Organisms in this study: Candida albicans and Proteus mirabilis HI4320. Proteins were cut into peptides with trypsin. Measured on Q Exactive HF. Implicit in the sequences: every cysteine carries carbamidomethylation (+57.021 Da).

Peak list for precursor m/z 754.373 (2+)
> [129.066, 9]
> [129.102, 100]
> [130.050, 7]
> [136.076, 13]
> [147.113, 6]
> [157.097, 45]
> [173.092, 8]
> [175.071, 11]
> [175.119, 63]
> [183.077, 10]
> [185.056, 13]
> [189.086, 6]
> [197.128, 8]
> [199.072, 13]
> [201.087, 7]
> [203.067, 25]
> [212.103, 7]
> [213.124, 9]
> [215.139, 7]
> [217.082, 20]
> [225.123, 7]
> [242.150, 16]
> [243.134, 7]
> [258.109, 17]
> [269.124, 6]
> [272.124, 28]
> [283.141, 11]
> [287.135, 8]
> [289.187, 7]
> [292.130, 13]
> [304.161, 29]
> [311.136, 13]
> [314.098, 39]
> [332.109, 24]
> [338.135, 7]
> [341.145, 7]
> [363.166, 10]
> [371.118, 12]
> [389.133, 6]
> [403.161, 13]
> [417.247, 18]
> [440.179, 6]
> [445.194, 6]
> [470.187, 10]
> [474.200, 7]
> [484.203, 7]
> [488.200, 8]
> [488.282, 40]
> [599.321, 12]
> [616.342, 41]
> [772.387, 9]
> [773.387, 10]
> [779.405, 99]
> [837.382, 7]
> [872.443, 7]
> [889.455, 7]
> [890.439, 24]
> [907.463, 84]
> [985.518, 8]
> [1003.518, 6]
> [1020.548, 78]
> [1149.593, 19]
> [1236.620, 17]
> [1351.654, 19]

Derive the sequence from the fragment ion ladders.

For precursor m/z 754.373 and charge 2+: neutral mass 1506.731 Da.

y series from the C-terminal end, starting value H2O + H+ (19.018):
y1 175.119: +156.101 = R
y2 304.161: +129.042 = E
y3 417.247: +113.086 = L/I
y4 488.282: +71.035 = A
y5 616.342: +128.060 = Q
y6 779.405: +163.063 = Y
y7 907.463: +128.058 = Q
y8 1020.548: +113.085 = L/I
y9 1149.593: +129.045 = E
y10 1236.620: +87.027 = S
y11 1351.654: +115.034 = D
Interval from the last y ion to the full peptide (MH+): 156.08 = a gap (could be R, or G + V, in either order)

b series, N-terminal residue first, counted from a proton (1.007):
b 157.097: +156.090 = a gap (could be R, or G + V, in either order)
b 272.124: +115.027 = D
b 488.200: +216.076 = a gap (could be D + T, or E + S, in either order)

Sequence with mass gaps: [156.090]DSELQYQALER. Any L could be I.

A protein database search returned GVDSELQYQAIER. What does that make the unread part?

- GV: calculated 156.090, observed 156.090
Its calculated mass is 1506.731 Da, and the precursor gives 1506.731.

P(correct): 0.99
Fragment assignments: 175.119 is y1 | 304.161 is y2 | 417.247 is y3 | 488.282 is y4 | 616.342 is y5 | 779.405 is y6 | 907.463 is y7 | 1020.548 is y8 | 1149.593 is y9 | 1236.620 is y10 | 1351.654 is y11 | 157.097 is b2 | 272.124 is b3 | 488.200 is b5 | 287.135 is y2-NH3 | 599.321 is y5-NH3 | 889.455 is y7-H2O | 890.439 is y7-NH3 | 1003.518 is y8-NH3 | 341.145 is b4-H2O | 470.187 is b5-H2O | 129.102 is a2 | 175.071 is int. DS-CO | 185.056 is int. DS-H2O | 189.086 is int. SE-CO | 199.072 is int. SE-H2O | 203.067 is int. DS | 215.139 is int. EL-CO | 217.082 is int. SE | 225.123 is int. EL-H2O | 242.150 is int. LQ | 243.134 is int. EL | 292.130 is int. QY | 314.098 is int. DSE-H2O | 332.109 is int. DSE | 363.166 is int. YQA | 445.194 is int. DSEL | 136.076 is Y immonium